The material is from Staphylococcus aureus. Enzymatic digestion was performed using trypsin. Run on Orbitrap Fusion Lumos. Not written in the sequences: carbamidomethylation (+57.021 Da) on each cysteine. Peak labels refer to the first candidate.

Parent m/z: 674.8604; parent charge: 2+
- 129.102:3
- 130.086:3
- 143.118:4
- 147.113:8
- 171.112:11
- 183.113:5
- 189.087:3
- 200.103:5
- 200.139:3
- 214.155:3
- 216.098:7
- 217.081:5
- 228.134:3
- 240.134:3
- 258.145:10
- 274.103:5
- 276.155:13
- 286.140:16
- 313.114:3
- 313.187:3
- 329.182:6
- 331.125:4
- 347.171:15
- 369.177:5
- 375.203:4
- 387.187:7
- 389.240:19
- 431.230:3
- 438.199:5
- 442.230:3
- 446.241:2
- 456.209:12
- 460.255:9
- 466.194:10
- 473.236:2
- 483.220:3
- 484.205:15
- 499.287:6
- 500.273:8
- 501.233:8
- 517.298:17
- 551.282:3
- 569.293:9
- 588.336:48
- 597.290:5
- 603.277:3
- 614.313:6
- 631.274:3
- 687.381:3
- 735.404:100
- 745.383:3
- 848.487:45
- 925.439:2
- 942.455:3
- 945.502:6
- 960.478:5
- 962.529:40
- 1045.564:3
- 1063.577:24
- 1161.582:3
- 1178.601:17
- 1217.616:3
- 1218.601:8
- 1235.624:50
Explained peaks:
147.113,y1
276.155,y2
389.240,y3
517.298,y4
588.336,y5
735.404,y6
848.487,y7
962.529,y8
1063.577,y9
1178.601,y10
1235.624,y11
171.112,b2
286.140,b3
387.187,b4
501.233,b5
614.313,b6
960.478,b9
129.102,y1-18
130.086,y1-17
499.287,y4-18
500.273,y4-17
945.502,y8-17
1045.564,y9-18
1161.582,y10-17
1217.616,y11-18
1218.601,y11-17
369.177,b4-18
483.220,b5-18
484.205,b5-17
597.290,b6-17
143.118,a2
258.145,a3
473.236,a5
189.087,DT-28 internal
200.103,AQ internal
200.139,NL-28 internal
216.098,TN internal
217.081,DT internal
228.134,NL internal
274.103,GDT internal
313.114,DTN-18 internal
313.187,AQI internal
329.182,TNL internal
331.125,DTN internal
347.171,FAQ internal
375.203,NLF internal
442.230,AQIE internal
446.241,NLFA internal
460.255,LFAQ internal
Match: LGDTNLFAQIEK (prob. 99%)
Theoretical neutral mass: 1347.7034 Da | Error: +2.1 ppm | Backbone bonds with an ion: 11 of 11 | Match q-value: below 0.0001 | Order not fixed by the main ion series: none